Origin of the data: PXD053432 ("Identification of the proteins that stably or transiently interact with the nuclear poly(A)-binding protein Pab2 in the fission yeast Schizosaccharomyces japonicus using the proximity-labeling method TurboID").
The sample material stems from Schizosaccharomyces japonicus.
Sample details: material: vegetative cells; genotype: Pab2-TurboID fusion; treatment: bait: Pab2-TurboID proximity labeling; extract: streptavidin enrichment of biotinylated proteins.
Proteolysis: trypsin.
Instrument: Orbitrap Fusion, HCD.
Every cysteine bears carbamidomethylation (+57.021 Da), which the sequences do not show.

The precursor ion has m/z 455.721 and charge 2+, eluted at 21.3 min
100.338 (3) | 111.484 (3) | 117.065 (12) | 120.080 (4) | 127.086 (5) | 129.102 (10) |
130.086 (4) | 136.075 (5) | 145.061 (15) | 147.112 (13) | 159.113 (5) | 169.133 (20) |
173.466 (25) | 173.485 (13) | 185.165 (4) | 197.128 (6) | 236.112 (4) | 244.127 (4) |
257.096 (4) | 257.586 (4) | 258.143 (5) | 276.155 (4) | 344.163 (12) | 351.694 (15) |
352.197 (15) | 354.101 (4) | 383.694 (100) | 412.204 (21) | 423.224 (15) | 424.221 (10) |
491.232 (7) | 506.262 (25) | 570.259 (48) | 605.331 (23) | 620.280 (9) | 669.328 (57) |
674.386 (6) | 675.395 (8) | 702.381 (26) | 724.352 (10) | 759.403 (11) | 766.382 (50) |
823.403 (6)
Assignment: SGPVM[+15.9949]FEK (prob. 0.99)
Modified residues: oxidation on M5; Molecular formula: C40H63N9O13S; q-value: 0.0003; Residues whose order the peaks leave open: none
Fragment annotation:
100.338 (3) = unassigned | 111.484 (3) = unassigned | 117.065 (12) = a2 | 120.080 (4) = imm F | 127.086 (5) = unassigned | 129.102 (10) = y1-H2O |
130.086 (4) = y1-NH3 | 136.075 (5) = unassigned | 145.061 (15) = b2 | 147.112 (13) = y1 | 159.113 (5) = unassigned | 169.133 (20) = internal-PV-CO |
173.466 (25) = unassigned | 173.485 (13) = unassigned | 185.165 (4) = unassigned | 197.128 (6) = internal-PV | 236.112 (4) = unassigned | 244.127 (4) = unassigned |
257.096 (4) = unassigned | 257.586 (4) = unassigned | 258.143 (5) = y2-H2O | 276.155 (4) = y2 | 344.163 (12) = internal-PVM[+15.9949] | 351.694 (15) = y6-CH4SO²⁺ |
352.197 (15) = unassigned | 354.101 (4) = unassigned | 383.694 (100) = y6²⁺ | 412.204 (21) = y7²⁺ | 423.224 (15) = y3 | 424.221 (10) = b5-CH4SO |
491.232 (7) = internal-PVM[+15.9949]F | 506.262 (25) = y4-CH4SO | 570.259 (48) = y4 | 605.331 (23) = y5-CH4SO | 620.280 (9) = unassigned | 669.328 (57) = y5 |
674.386 (6) = unassigned | 675.395 (8) = unassigned | 702.381 (26) = y6-CH4SO | 724.352 (10) = unassigned | 759.403 (11) = y7-CH4SO | 766.382 (50) = y6 |
823.403 (6) = y7